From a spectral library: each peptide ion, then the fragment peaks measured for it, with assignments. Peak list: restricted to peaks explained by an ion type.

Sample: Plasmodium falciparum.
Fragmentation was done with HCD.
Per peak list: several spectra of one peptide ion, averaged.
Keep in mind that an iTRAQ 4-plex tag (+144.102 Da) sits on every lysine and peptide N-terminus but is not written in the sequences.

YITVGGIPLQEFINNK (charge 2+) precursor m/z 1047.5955
1473.8213 : 11 (y12)
1246.6942 : 57 (y9)
1229.6689 : 20 (y9-NH3)
1036.5571 : 9 (y7)
1019.5316 : 8 (y7-NH3)
908.4980 : 16 (y6)
891.4758 : 5 (y6-NH3)
848.5024 : 17 (b7)
820.5081 : 13 (a7)
779.4557 : 27 (y5)
735.4181 : 81 (b6)
728.4004 : 7 (int(PLQEFI))
678.3966 : 31 (b5)
632.3868 : 28 (y4)
621.3748 : 21 (b4)
615.3153 : 15 (int(PLQEF))
603.3643 : 36 (b4-H2O)
593.3799 : 10 (a4)
522.3060 : 58 (b3)
519.3019 : 58 (y3)
504.2954 : 100 (b3-H2O)
502.2754 : 14 (y3-NH3)
494.3110 : 7 (a3)
468.2467 : 19 (int(PLQE))
421.2580 : 44 (b2)
405.2591 : 39 (y2)
405.1783 : 6 (int(QEF))
393.2630 : 9 (a2)
388.2324 : 7 (y2-NH3)
339.2036 : 21 (int(PLQ))
308.1736 : 76 (b1)
291.2156 : 47 (y1)
280.1787 : 14 (a1)
258.1091 : 8 (int(QE))
228.1349 : 8 (int(IN))
215.1395 : 5 (int(IT))
211.1447 : 11 (int(IP))
201.1238 : 7 (int(TV))
200.1399 : 5 (int(IN-CO))
197.1289 : 6 (int(IT-H2O))
183.1497 : 13 (int(IP-CO))
145.1085 : 49 (whole tag)
136.0760 : 23 (Y immonium)
101.0711 : 5 (Q immonium)
Match probability: 99%

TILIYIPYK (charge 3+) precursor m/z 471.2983
748.4761 : 15 (b5)
720.4816 : 4 (a5)
664.4175 : 2 (y4)
585.4122 : 78 (b4)
557.4170 : 9 (a4)
551.3335 : 100 (y3)
533.3224 : 3 (y3-H2O)
454.2804 : 77 (y2)
444.3324 : 22 (a3)
436.2707 : 2 (y2-H2O)
359.2425 : 42 (b2)
341.2327 : 3 (b2-H2O)
331.2479 : 5 (a2)
291.2162 : 92 (y1)
276.1704 : 37 (y3 2+)
261.1243 : 2 (int(PY))
246.1580 : 14 (b1)
233.1294 : 14 (int(PY-CO))
227.1766 : 2 (int(IL))
218.1622 : 3 (a1)
211.1451 : 1 (int(IP))
199.1815 : 2 (int(IL-CO))
183.1498 : 2 (int(IP-CO))
145.1085 : 11 (whole tag)
136.0762 : 83 (Y immonium)
Match probability: 99%

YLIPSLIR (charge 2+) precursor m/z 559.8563
811.5423 : 46 (y7)
718.4279 : 3 (b5)
700.4141 : 3 (b5-H2O)
698.4578 : 26 (y6)
681.4309 : 3 (y6-NH3)
585.3733 : 100 (y5)
568.3465 : 23 (y5-NH3)
567.3659 : 5 (y5-H2O)
534.3427 : 29 (b3)
506.3473 : 9 (a3)
488.3202 : 4 (y4)
421.2579 : 45 (b2)
411.2611 : 12 (int(LIPS))
401.2885 : 3 (y3)
393.2648 : 5 (a2)
384.2622 : 6 (y3-NH3)
308.1734 : 45 (b1)
298.1767 : 29 (int(IPS))
288.2038 : 7 (y2)
280.1805 : 10 (a1)
280.1662 : 15 (int(IPS-H2O))
271.1769 : 13 (y2-NH3)
227.1759 : 4 (int(LI))
211.1445 : 3 (int(IP))
201.1239 : 7 (int(SL))
199.1808 : 6 (int(LI-CO))
185.0925 : 9 (int(PS))
183.1496 : 6 (int(IP-CO))
183.1130 : 2 (int(SL-H2O))
175.1193 : 59 (y1)
173.1286 : 7 (int(SL-CO))
167.0820 : 5 (int(PS-H2O))
158.0927 : 8 (y1-NH3)
157.1086 : 2 (y1-H2O)
157.0973 : 4 (int(PS-CO))
145.1084 : 57 (whole tag)
136.0760 : 22 (Y immonium)
Match probability: 99%

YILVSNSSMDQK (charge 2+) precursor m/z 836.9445
1365.7209 : 6 (y11)
1252.6351 : 16 (y10)
1235.6162 : 4 (y10-NH3)
1040.4824 : 50 (y8)
1023.4592 : 8 (y8-NH3)
1022.4719 : 6 (y8-H2O)
953.4504 : 14 (y7)
936.4253 : 3 (y7-NH3)
839.4071 : 17 (y6)
834.4870 : 2 (b6)
828.4330 : 6 (parent-NH3 2+)
821.3983 : 3 (y6-H2O)
816.4769 : 2 (b6-H2O)
752.3755 : 16 (y5)
720.4437 : 4 (b5)
702.4330 : 6 (b5-H2O)
665.3432 : 12 (y4)
633.4112 : 21 (b4)
605.4162 : 5 (a4)
534.3425 : 99 (b3)
534.3016 : 20 (y3)
517.2757 : 2 (y3-NH3)
516.2906 : 2 (y3-H2O)
506.3475 : 25 (a3)
421.2578 : 100 (b2)
419.2752 : 72 (y2)
402.2475 : 72 (y2-NH3)
401.2646 : 34 (y2-H2O)
393.2629 : 13 (a2)
308.1734 : 100 (b1)
291.2154 : 69 (y1)
280.1783 : 19 (a1)
244.0936 : 4 (int(DQ))
227.1759 : 3 (int(IL))
202.0827 : 5 (int(SN))
199.1810 : 2 (int(IL-CO))
187.1080 : 1 (int(VS))
145.1085 : 74 (whole tag)
136.0760 : 12 (Y immonium)
Match probability: 99%

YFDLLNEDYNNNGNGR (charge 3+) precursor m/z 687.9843
1154.5627 : 7 (b8)
910.4802 : 8 (b6)
796.4380 : 17 (b5)
683.3549 : 67 (b4)
655.3605 : 9 (a4)
570.2702 : 100 (b3)
455.2428 : 5 (b2)
403.2062 : 19 (y4)
359.1207 : 5 (int(NED))
308.1745 : 10 (b1)
278.1142 : 4 (int(YN))
244.0938 : 13 (int(NE))
232.1412 : 43 (y2)
229.0938 : 12 (int(NN))
228.1352 : 10 (int(LN))
226.0832 : 9 (int(NE-H2O))
216.0986 : 8 (int(NE-CO))
200.1400 : 7 (int(LN-CO))
175.1194 : 10 (y1)
158.0929 : 5 (y1-NH3)
145.1087 : 12 (whole tag)
136.0761 : 74 (Y immonium)
102.0553 : 13 (E immonium)
Match probability: 99%

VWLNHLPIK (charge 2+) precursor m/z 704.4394
1164.7078 : 3 (y8)
978.6265 : 3 (y7)
907.5339 : 5 (b6)
865.5425 : 5 (y6)
794.4482 : 14 (b5)
766.4524 : 8 (a5)
751.5015 : 5 (y5)
695.9330 : 3 (parent-NH3 2+)
657.3878 : 21 (b4)
629.3927 : 2 (a4)
614.4395 : 17 (y4)
582.8575 : 2 (y8 2+)
551.2754 : 3 (int(WLNH))
543.3444 : 12 (b3)
515.3494 : 5 (a3)
501.3544 : 100 (y3)
483.3436 : 2 (y3-H2O)
430.2587 : 13 (b2)
404.3011 : 17 (y2)
397.7269 : 3 (b5 2+)
365.1951 : 8 (int(LNH))
291.2163 : 64 (y1)
252.1104 : 5 (int(NH))
251.1516 : 3 (int(HL))
244.1786 : 17 (b1)
216.1830 : 9 (a1)
211.1452 : 2 (int(LP))
183.1501 : 4 (int(LP-CO))
159.0925 : 2 (W immonium)
145.1085 : 32 (whole tag)
110.0718 : 11 (H immonium)
Match probability: 99%